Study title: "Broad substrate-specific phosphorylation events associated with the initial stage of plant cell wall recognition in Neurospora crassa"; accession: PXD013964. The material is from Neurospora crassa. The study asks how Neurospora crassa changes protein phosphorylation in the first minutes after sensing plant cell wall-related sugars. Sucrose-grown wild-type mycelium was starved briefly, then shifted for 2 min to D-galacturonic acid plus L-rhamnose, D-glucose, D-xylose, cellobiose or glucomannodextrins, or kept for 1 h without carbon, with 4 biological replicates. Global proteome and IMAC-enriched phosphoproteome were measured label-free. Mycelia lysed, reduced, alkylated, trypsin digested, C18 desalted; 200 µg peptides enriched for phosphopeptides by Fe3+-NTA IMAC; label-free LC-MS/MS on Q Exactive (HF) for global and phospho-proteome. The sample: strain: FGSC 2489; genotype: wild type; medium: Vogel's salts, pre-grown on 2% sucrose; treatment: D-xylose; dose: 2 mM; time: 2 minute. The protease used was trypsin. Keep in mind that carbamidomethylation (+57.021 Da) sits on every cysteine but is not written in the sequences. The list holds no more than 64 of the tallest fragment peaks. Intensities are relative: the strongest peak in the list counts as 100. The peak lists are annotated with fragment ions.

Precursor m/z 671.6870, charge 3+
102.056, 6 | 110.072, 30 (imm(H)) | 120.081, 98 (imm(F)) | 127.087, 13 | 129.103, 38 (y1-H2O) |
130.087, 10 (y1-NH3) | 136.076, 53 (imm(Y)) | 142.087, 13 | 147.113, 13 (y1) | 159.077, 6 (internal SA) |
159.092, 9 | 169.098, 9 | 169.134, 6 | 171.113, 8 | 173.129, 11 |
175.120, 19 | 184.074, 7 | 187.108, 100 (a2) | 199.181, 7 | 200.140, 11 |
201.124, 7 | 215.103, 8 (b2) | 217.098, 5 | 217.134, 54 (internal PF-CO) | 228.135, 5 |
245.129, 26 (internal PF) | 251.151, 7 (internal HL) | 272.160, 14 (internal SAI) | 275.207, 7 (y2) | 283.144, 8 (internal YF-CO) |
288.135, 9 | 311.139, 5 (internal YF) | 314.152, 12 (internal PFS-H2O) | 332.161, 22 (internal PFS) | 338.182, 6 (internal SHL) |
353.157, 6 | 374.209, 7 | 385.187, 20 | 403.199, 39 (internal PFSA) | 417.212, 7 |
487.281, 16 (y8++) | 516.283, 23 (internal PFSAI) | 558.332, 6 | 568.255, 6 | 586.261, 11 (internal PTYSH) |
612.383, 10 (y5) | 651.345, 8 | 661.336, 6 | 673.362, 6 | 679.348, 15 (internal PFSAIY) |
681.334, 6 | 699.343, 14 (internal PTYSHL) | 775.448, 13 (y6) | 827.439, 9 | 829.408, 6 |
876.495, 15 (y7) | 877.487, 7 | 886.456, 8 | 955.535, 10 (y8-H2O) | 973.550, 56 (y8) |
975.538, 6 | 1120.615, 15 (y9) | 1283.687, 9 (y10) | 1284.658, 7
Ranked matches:
- DVPFSAIYFPTYSHLKK	0.99
Modifications: none
Monoisotopic mass: 2012.0407 Da
Explained intensity: 74%
Cleavages seen: 9 of 16
Taxon: Neurospora crassa